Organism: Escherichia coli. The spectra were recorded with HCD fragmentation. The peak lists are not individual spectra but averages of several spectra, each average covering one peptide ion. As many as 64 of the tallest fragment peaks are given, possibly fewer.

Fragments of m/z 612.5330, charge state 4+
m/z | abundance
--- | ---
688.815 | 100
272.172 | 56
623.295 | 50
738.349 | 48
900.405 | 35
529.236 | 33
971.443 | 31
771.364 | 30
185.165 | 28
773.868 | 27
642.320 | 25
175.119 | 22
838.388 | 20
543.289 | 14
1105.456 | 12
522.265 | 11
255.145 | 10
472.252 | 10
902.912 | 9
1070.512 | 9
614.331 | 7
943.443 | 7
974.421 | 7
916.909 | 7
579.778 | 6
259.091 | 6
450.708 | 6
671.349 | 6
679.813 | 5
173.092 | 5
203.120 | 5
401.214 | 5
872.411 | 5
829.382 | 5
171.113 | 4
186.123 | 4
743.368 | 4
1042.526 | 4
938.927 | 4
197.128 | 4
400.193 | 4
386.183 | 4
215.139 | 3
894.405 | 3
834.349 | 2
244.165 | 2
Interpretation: REN[Deamidated]ELEEAVMSDRDTGAAAEPR, 0.90 or RENELEEAVMSDR[Deamidated]DTGAAAEPR, 0.05
Localization is not certain.
Molecular formula: C97H159N31O41S
Intensity explained: 57%
Backbone bonds with an ion: 14 of 21
Labelled peaks, taking the likeliest candidate: internal-AV = 171.113, y1 = 175.119, y2-NH3 = 255.145, internal-EE = 259.091, y2 = 272.172, y3 = 401.214, y4 = 472.252, y10^2+ = 522.265, y5 = 543.289, y11^2+ = 579.778, y6 = 614.331, y12^2+ = 623.295, y7 = 671.349, y13-H2O^2+ = 679.813, y13^2+ = 688.815, y14^2+ = 738.349, y15^2+ = 773.868, y17-NH3^2+ = 894.405, y17^2+ = 902.912